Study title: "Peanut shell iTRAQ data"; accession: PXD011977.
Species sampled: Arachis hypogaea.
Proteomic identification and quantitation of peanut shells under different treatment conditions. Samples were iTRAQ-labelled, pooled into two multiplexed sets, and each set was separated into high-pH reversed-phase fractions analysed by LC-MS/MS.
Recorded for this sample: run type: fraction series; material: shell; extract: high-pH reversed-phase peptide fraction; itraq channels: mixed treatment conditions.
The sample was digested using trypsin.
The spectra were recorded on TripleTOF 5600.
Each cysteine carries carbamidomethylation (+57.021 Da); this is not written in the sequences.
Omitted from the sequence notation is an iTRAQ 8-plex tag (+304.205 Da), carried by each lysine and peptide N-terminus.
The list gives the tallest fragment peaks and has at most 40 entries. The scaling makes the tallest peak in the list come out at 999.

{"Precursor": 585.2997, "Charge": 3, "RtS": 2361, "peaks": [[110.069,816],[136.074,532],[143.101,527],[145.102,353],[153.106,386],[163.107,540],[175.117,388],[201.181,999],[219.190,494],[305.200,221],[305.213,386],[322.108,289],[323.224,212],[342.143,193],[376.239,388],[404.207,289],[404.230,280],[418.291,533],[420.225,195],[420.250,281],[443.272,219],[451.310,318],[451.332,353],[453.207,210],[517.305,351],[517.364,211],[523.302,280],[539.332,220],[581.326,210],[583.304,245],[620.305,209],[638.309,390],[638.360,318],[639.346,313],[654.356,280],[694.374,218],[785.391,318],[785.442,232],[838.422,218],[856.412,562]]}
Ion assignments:
y1: 175.117
y4: 404.230
y5: 517.305
y6: 654.356
y8: 856.412
b1: 376.239
b2: 523.302
b3: 638.360
b4: 785.391
y8-H2O: 838.422
b3-H2O: 620.305
int. ISDH: 453.207
imm(H): 110.069
Rank 1: AFDFISDHIASAR
ID confidence: 0.99
PTMs: only the fixed ones
Chemical formula: C72[13C]7H120N21[15N]O23
Error: -18.7 ppm
Matched intensity: 33%
Cleavages seen: 9 of 12
Order not shown by the fragments: S6-D7, A10-A12